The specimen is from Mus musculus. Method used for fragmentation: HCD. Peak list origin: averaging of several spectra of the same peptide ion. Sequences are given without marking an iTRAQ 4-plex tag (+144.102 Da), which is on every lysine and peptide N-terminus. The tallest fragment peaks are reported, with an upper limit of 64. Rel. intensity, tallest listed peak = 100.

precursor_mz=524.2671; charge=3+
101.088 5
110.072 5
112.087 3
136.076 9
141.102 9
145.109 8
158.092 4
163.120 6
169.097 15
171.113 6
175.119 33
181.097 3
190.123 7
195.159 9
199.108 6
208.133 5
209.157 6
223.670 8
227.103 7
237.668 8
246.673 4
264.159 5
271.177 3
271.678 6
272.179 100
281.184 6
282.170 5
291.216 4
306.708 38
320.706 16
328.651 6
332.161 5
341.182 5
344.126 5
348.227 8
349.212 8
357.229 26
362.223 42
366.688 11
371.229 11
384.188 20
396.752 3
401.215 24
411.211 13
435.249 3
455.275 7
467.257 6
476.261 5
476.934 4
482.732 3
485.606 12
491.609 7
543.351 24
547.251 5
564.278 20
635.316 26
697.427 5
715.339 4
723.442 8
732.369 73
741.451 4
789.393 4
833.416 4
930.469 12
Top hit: KGS(ph)PTPAYPER
Estimated confidence: near certain
Alternatives: none found
Modified residues: phosphorylation on S3; Elemental formula: C61[13C]6H108N17[15N]2O22P; From protein: Protein FAM83H (Fam83h, Q148V8); Organism: Mus musculus
Fragment ions: 272.179: b3-H3PO4++ | 732.369: y6+ | 175.119: y1+ | 635.316: y5+ | 401.215: y3+ | 543.351: b3-H3PO4+ | 384.188: y3-NH3+ | 564.278: y4+ | 320.706: b4-H3PO4++ | 169.097: int(PA) | 411.211: b5-H2O++ | 930.469: y8+ | 366.688: y6++ | 371.229: b5-H3PO4++ | 136.076: Imm-Y | 141.102: int(PA-CO) | 237.668: b2++ | 145.109: whole tag | 227.103: int(PE) | 455.275: b7-H3PO4++ | 491.609: precursor-H3PO4+++ | 209.157: b1++ | 171.113: int(PT-CO) | 199.108: int(PT) | 332.161: int(PAY) | 547.251: y4-NH3+ | 833.416: y7+ | 715.339: y6-NH3+ | 158.092: y1-NH3+ | 741.451: b5-H3PO4+ | 181.097: int(PT-H2O) | 112.087: Imm-R-NH3